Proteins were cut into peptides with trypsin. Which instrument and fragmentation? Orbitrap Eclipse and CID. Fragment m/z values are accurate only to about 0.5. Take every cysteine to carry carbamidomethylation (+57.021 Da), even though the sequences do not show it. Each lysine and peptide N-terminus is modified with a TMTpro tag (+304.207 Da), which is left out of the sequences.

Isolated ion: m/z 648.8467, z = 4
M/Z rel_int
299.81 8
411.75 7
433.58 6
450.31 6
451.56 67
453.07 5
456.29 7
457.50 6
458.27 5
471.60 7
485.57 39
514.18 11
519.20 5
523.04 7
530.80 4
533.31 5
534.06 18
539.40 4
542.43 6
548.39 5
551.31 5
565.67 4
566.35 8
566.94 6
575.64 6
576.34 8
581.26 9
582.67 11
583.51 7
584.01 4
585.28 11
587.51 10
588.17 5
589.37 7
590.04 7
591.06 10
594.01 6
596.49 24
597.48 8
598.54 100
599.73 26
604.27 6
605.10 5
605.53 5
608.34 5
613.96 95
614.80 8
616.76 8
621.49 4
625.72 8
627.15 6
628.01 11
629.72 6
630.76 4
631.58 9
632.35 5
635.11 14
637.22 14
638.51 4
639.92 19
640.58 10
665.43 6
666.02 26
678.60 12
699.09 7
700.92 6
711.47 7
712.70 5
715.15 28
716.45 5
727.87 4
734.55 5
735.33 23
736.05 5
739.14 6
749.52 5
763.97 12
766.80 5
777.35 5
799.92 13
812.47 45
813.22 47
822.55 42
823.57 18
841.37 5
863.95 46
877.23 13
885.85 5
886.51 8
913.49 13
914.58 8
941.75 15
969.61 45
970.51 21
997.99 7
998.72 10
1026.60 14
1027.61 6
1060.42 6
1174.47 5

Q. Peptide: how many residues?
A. 16 residues long.

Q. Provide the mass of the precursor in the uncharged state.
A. Taking the proton mass 1.00728 off the m/z and then multiplying by 4 gives 2591.358 Da.

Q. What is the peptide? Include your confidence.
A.
- QYPEFPWSDVQAEIFK (99%)

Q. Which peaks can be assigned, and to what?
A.
y1 +K 451.56
y2 +F 598.54
y10²⁺ 763.97
y11²⁺ +P 812.47
b2 +QY 596.49
b4 +PE 822.55
b5 +F 969.61
b5²⁺ 485.57
b6²⁺ +P 534.06
b12²⁺ or y12-H2O²⁺ 877.23
b13²⁺ or y13-H2O²⁺ 941.75
b2+i 597.48
y2+i 599.73
b5+i 970.51

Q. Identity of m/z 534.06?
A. Ion: b6²⁺. m/z: 534.06. Corresponds to the first 6 residues (QYPEFP), charge 2+.

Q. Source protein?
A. Tubulin--tyrosine ligase-like protein 12 (Ttll12, Q3UDE2), residues 533 to 548.